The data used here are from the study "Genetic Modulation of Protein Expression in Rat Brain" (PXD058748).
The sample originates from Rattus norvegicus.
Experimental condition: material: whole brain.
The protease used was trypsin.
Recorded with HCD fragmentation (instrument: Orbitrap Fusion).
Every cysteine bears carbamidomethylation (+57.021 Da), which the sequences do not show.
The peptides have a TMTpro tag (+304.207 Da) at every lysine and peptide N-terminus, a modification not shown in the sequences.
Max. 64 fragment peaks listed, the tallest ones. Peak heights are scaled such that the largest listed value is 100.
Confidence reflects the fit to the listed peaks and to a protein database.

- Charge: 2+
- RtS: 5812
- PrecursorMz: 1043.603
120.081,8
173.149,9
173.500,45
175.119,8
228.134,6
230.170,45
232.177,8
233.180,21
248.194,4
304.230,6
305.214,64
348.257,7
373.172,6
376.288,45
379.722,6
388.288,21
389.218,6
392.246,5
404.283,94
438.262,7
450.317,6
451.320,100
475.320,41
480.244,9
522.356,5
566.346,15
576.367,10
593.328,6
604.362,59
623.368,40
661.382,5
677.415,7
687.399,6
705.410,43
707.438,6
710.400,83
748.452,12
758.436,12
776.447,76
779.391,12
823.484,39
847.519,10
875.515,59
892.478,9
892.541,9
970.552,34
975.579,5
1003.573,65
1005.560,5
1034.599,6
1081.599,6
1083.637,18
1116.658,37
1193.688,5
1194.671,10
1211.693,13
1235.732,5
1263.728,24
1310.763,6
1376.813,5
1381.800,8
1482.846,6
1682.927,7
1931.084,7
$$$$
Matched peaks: y1 451.320; y2 566.346; y3 623.368; y4 710.400; y5 823.484; y6 970.552; y7 1083.637; y8 1211.693; y9 1310.763; y10 1381.800; y11 1482.846; y13 1682.927; b1 404.283; b2 475.320; b3 604.362; b4 705.410; b5 776.447; b6 875.515; b7 1003.573; b8 1116.658; b9 1263.728; b10 1376.813; y8-H2O 1193.688; y8-NH3 1194.671; b4-H2O 687.399; b5-H2O 758.436; a1 376.288; a3 576.367; a4 677.415; a5 748.452; a6 847.519; a7 975.579; a9 1235.732; p-H2O++ 1034.599; VQ internal 228.134; AETA internal 373.172; QLF internal 389.218; imm(F) 120.081; cleaved tag 305.214
Putative IDs:
- VAETAVQLFISGDK, 0.99
Modified residues: only the fixed ones; Theoretical neutral mass: 2085.1967 Da; Share of listed intensity explained: 80%; Bond coverage: 13 of 13; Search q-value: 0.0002; Source protein: Eukaryotic peptide chain release factor subunit 1 (Etf1, Q5U2Q7); Protein positions: 205-218; Protein's organism: Rattus norvegicus; Residues the ladder does not order: none